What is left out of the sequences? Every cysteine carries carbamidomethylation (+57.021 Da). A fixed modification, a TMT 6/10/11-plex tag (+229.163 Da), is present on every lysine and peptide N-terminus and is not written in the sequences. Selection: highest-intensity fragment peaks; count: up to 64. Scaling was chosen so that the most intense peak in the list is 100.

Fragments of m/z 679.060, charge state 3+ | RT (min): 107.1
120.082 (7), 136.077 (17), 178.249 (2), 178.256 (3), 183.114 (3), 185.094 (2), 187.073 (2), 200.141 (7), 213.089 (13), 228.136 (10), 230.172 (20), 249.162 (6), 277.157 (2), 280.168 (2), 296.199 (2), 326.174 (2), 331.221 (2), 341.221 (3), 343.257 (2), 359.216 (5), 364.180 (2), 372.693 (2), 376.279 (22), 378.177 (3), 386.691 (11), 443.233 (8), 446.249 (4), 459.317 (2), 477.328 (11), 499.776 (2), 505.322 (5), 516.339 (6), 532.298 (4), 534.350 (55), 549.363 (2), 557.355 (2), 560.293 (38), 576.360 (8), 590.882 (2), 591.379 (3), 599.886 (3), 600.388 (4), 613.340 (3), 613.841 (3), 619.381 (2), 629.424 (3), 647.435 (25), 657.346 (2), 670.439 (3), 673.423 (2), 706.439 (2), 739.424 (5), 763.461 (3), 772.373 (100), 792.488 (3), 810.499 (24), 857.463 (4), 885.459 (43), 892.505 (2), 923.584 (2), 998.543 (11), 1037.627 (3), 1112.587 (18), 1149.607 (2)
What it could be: {"ESNPDILNIYLGTK": "99%"}
PTMs: only the fixed ones
Protein's organism: Desulfitobacterium hafniense
Neutral mass: 2034.158 Da
Residues the ladder does not order: none
Assigned peaks:
136.077  Imm-Y
185.094  int PD-CO
200.141  int LN-CO
213.089  int PD
228.136  int LN
230.172  cleaved tag
249.162  int IY-CO
277.157  int IY
326.174  int PDI
331.221  a1
341.221  int ILN
359.216  b1
376.279  y1
446.249  b2
459.317  y2-H2O
477.328  y2
516.339  y3-H2O
532.298  a3
534.350  y3
560.293  b3
629.424  y4-H2O
647.435  y4
657.346  b4
772.373  b5
792.488  y5-H2O
810.499  y5
857.463  a6
885.459  b6
923.584  y6
998.543  b7
1037.627  y7
1112.587  b8

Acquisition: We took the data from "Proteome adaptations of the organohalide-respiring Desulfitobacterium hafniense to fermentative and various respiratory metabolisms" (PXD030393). Taxon: Desulfitobacterium hafniense DCB-2. The sample: strain: DCB-2; material: cells; extract: OFF-Gel peptide fraction; fraction: 01. Proteins were digested with trypsin. Mass spectrometer Orbitrap Fusion Lumos, fragmentation HCD.